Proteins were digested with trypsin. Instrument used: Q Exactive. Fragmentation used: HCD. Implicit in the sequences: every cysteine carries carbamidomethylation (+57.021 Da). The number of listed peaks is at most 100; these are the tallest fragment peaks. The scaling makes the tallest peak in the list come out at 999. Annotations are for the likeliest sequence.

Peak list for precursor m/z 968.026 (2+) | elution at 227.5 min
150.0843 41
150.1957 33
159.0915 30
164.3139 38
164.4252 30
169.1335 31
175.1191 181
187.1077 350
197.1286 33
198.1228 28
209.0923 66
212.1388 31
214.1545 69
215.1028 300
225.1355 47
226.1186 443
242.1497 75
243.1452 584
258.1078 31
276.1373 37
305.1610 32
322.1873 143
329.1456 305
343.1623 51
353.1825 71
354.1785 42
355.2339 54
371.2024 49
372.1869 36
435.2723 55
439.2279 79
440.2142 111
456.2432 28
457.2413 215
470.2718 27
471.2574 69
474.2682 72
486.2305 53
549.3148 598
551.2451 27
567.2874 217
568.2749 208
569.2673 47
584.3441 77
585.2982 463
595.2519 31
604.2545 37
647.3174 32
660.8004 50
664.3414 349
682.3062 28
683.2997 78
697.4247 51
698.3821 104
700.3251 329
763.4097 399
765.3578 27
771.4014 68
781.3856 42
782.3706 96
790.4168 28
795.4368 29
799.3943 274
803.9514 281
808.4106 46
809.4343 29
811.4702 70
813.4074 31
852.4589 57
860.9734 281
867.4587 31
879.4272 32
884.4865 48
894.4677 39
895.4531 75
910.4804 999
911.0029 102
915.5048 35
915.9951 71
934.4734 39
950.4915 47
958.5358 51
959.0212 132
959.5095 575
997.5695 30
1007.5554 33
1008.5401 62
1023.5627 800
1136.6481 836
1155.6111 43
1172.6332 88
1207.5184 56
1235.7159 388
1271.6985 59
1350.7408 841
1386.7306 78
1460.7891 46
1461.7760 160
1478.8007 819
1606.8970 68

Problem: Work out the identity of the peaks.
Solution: 175.1191 y1; 322.1873 y2; 435.2723 y3; 549.3148 y4; 664.3414 y5; 763.4097 y6; 910.4804 y7; 1023.5627 y8; 1136.6481 y9; 1235.7159 y10; 1350.7408 y11; 1478.8007 y12; 1606.8970 y13; 803.9514 y13++; 860.9734 y14++; 215.1028 b2; 329.1456 b3; 457.2413 b4; 585.2982 b5; 700.3251 b6; 799.3943 b7; 1172.6332 b10; 1271.6985 b11; 1386.7306 b12; 305.1610 y2-NH3; 647.3174 y5-NH3; 1460.7891 y12-H2O; 1461.7760 y12-NH3; 795.4368 y13-NH3++; 852.4589 y14-NH3++; 439.2279 b4-H2O; 440.2142 b4-NH3; 567.2874 b5-H2O; 568.2749 b5-NH3; 683.2997 b6-NH3; 781.3856 b7-H2O; 782.3706 b7-NH3; 894.4677 b8-H2O; 895.4531 b8-NH3; 1007.5554 b9-H2O; 1008.5401 b9-NH3; 1155.6111 b10-NH3; 187.1077 a2; 771.4014 a7; 959.0212 precursor-H2O++; 959.5095 precursor-NH3++; 243.1452 internal NK; 343.1623 internal QDV; 371.2024 internal NKQ; 372.1869 internal KQD; 456.2432 internal QDVL; 470.2718 internal VNKQ; 471.2574 internal KQDV; 486.2305 internal NKQD

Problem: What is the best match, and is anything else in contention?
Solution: DVNKQDVLLFVDNIFR
Confidence: 99%
Could also be: -

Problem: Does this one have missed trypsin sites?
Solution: The chain stayed uncut after K4, which makes 1.